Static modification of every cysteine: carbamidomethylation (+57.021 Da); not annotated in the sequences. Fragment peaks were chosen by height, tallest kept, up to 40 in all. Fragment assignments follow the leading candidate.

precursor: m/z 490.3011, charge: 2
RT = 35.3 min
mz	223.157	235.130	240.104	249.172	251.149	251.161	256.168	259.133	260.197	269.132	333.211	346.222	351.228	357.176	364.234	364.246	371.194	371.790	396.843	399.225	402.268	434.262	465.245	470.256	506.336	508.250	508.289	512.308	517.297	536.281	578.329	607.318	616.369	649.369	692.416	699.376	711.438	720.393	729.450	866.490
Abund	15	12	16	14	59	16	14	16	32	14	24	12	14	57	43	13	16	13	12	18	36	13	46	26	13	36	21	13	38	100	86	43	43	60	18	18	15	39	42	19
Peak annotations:
a2: 223.157
b2: 251.149
y2: 260.197
b3-H2O: 346.222
internal VDAA: 357.176
b3: 364.234
internal DAAL: 371.194
internal LVDA: 399.225
y4: 402.268
internal HLVD: 465.245
y5: 517.297
b5: 578.329
y6: 616.369
b6: 649.369
y7-H2O: 711.438
b7: 720.393
y7: 729.450
Hits:
  IHLVDAALK | near certain, 99%
Molecular formula: C45H78N12O12
Calculated monoisotopic mass: 978.5862 Da
Mass error: +1.5 ppm
Intensity explained: 57%
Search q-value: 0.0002
Precursor neutral mass: 978.588 Da
Order not fixed by the main ion series: I1-H2, L8-K9

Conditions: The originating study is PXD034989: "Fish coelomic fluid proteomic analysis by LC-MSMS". Proteins were cut into peptides with trypsin. The mass spectrometer used for acquisition was timsTOF Pro.